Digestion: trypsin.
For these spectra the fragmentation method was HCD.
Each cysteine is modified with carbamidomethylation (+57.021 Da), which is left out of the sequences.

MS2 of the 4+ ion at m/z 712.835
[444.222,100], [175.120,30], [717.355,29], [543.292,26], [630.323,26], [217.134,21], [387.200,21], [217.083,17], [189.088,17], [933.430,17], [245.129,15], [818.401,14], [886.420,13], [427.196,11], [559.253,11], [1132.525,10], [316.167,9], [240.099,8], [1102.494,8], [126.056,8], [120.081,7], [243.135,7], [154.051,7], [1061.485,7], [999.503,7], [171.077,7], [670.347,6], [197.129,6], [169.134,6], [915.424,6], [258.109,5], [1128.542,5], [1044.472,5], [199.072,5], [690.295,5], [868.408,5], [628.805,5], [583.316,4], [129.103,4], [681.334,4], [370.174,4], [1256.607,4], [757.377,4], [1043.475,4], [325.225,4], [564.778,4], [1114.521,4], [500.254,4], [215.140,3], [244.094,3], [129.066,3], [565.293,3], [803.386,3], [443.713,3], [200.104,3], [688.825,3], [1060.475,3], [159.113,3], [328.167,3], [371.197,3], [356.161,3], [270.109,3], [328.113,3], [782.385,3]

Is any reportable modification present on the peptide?
None.

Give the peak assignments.
m/z 120.081: immonium F
m/z 169.134: int. PV-CO
m/z 175.120: y_1
m/z 189.088: a_2
m/z 197.129: int. PV
m/z 199.072: b_2-H2O
m/z 200.104: int. AQ
m/z 215.140: int. EL-CO
m/z 217.083: b_2
m/z 217.134: int. PF-CO
m/z 240.099: int. EQ-H2O
m/z 243.135: int. EL
m/z 244.094: int. QD
m/z 245.129: int. PF
m/z 258.109: int. EQ
m/z 270.109: int. GPD
m/z 316.167: int. PFA
m/z 325.225: int. PVK
m/z 370.174: y_3-NH3
m/z 371.197: int. LEQ
m/z 387.200: y_3
m/z 427.196: y_4-NH3
m/z 443.713: b_8++
m/z 444.222: y_4
m/z 543.292: y_5
m/z 559.253: int. PFAQD
m/z 630.323: y_6
m/z 670.347: b_6
m/z 688.825: y_13++
m/z 717.355: y_7
m/z 818.401: y_8
m/z 868.408: b_8-H2O
m/z 886.420: b_8
m/z 915.424: y_9-H2O
m/z 933.430: y_9
m/z 1043.475: y_10-H2O
m/z 1044.472: y_10-NH3
m/z 1061.485: y_10
m/z 1102.494: b_10
m/z 1114.521: y_11-H2O
m/z 1132.525: y_11

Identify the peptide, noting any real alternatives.
SEPVKEESSELEQPFAQDTSSVGPDR [0.98]

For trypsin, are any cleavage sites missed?
No cut occurred after K5, so the count is 1.

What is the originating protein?
Scaffold attachment factor B1 (SAFB, Q15424), residues 227 to 252 (not unique: other genes encoding it, 1).